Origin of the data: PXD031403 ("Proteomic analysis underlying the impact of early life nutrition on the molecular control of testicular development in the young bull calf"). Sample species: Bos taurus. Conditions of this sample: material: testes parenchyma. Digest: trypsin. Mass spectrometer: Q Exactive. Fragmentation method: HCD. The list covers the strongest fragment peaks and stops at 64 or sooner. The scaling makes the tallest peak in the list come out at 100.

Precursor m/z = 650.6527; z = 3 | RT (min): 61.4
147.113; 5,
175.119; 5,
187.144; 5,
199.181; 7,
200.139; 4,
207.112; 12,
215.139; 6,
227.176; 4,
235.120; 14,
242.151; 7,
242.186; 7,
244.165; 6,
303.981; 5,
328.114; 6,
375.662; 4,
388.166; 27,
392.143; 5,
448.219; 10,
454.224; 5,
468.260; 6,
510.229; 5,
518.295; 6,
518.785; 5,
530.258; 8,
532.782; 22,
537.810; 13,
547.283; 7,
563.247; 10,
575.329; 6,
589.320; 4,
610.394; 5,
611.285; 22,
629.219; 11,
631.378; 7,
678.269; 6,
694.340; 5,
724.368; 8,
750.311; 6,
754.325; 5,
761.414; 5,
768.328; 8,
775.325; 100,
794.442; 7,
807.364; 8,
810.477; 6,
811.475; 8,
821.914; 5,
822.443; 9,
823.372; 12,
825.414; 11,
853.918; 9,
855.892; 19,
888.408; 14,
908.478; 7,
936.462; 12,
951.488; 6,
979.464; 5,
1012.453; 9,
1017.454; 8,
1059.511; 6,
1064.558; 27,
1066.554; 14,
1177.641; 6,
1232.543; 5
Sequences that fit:
- VHSENNSPFLTITSM(ox)TR (90%)
Molecular formula: C82H132N24O29S
Calculated mass: 1948.9313 Da
Bonds covered: 7 of 16
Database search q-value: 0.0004
From protein: Dolichyl-diphosphooligosaccharide--protein glycosyltransferase subunit 1 (RPN1, A0AAA9TFB6)
Species: Bos taurus
Order not shown by the fragments: V1-S7, P8-F9, S14-T16
Fragment ions:
611.285  y5
888.408  b16++
825.414  y7
1012.453  b9
724.368  y6
768.328  b7
547.283  y5-CH4SO
750.311  b7-H2O
510.229  y4
761.414  y7-CH4SO
175.119  y1
375.662  b7-H2O++
Probable second peptide in the scan: IKPHLMSQELPDDWDK [z=3] - y1 147.113, b2 242.186, y3 448.219, y4 563.247, y5 678.269, y6 775.325, y8 1017.454, b9 1064.558, b10 1177.641, y10 1232.543